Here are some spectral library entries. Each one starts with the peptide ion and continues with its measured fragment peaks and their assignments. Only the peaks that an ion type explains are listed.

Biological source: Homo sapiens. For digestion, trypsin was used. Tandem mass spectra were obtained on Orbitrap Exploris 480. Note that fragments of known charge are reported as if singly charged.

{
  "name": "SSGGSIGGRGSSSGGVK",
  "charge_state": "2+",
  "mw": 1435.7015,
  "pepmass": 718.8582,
  "peak_mz": [129.10, 130.09, 147.11, 246.18, 358.14, 931.46, 948.49, 1061.57, 1077.50, 1191.54, 1205.62, 1262.61, 1262.64, 1290.60, 1349.68, 1436.71],
  "intensity": [3.32, 2.77, 6.43, 1.04, 1.05, 2.10, 4.98, 1.71, 1.13, 5.63, 1.36, 5.65, 4.42, 5.80, 2.19, 100.00],
  "annotation": ["y1-H2O", "y1-NH3", "y1", "y2", "b5-H2O", "y11-NH3", "y11", "y12", "b13", "b15", "y14", "a16", "y15", "b16", "y16", "precursor"]
}
Match probability: 0.99